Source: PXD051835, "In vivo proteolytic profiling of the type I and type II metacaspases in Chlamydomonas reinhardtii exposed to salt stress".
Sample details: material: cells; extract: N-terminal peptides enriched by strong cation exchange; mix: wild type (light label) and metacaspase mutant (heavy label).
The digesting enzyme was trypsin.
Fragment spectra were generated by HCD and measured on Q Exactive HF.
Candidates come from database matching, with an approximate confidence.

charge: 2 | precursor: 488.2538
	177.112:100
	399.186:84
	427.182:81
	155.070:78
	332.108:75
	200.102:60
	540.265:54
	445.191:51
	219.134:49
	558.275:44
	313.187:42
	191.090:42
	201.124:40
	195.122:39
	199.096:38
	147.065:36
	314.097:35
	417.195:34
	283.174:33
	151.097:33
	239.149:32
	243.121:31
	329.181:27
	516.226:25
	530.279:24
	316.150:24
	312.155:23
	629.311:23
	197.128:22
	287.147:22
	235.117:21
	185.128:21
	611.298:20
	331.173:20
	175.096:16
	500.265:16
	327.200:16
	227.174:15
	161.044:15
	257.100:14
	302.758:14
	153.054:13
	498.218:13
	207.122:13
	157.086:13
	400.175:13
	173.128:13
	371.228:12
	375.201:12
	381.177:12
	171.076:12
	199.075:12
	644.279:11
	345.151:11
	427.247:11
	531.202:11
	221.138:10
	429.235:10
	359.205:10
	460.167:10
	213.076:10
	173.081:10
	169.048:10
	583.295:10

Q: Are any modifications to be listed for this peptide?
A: No, there is none to report.

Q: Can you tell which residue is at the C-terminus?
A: The residue is serine (S).

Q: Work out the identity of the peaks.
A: 219.134 is y2, 332.108 is b3, 445.191 is b4, 558.275 is b5, 629.311 is b6, 201.124 is y2-H2O, 329.181 is y3-H2O, 314.097 is b3-H2O, 427.182 is b4-H2O, 540.265 is b5-H2O, 611.298 is b6-H2O, 417.195 is a4, 530.279 is a5, 313.187 is internal LAQ, 316.150 is internal SDI, 429.235 is internal SDIL

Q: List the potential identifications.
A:
- ESDILAQLS (99%)

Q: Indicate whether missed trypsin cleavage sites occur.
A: None present.

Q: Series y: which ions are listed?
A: y2.

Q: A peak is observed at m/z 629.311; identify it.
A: The ion at m/z 629.311 is b6, corresponding to the first 6 residues (ESDILA), charge 1+.

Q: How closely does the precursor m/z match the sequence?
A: The mass error is +1.0 ppm, as the calculated m/z is 488.2533.